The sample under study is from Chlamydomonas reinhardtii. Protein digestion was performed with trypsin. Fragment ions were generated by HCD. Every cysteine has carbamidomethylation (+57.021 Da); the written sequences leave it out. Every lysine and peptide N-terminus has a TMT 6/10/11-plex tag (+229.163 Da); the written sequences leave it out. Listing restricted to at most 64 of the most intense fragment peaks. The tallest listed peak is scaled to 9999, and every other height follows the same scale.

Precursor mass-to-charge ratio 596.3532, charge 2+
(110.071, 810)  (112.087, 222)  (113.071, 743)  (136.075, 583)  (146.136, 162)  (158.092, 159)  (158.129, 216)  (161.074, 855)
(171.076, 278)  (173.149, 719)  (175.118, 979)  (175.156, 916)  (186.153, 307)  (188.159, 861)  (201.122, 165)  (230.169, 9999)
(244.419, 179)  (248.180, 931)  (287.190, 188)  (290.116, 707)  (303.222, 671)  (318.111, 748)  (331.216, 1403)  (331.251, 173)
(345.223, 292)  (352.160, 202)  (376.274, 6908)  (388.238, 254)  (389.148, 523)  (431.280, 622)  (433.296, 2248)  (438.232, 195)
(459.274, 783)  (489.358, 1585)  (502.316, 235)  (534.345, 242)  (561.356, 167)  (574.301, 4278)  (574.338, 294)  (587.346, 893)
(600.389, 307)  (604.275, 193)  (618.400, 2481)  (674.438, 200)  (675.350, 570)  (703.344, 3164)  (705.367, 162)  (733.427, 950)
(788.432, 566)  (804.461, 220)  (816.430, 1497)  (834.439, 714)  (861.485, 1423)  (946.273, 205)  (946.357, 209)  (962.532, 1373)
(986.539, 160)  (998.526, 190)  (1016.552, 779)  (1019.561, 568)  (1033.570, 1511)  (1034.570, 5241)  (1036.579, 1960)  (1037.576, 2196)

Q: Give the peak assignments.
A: 376.274 y1 | 489.358 y2 | 618.400 y3 | 733.427 y4 | 804.461 y5 | 861.485 y6 | 331.216 b1 | 388.238 b2 | 459.274 b3 | 574.301 b4 | 703.344 b5 | 816.430 b6 | 600.389 y3-H2O | 303.222 a1 | 431.280 a3 | 675.350 a5 | 788.432 a6 | 587.346 parent-H2O++ | 230.169 intact tag

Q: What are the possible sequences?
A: TGAN[+0.9840]EIK
Certainty: 99%

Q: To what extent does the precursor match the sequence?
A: Calc. m/z 596.3529, error +0.5 ppm.

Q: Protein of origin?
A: Phototropin (PHOT, Q8LPD9), residues 701 to 707.

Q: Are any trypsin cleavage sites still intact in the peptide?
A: None present.

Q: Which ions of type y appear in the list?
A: y1, y2, y3, y4, y5 and y6.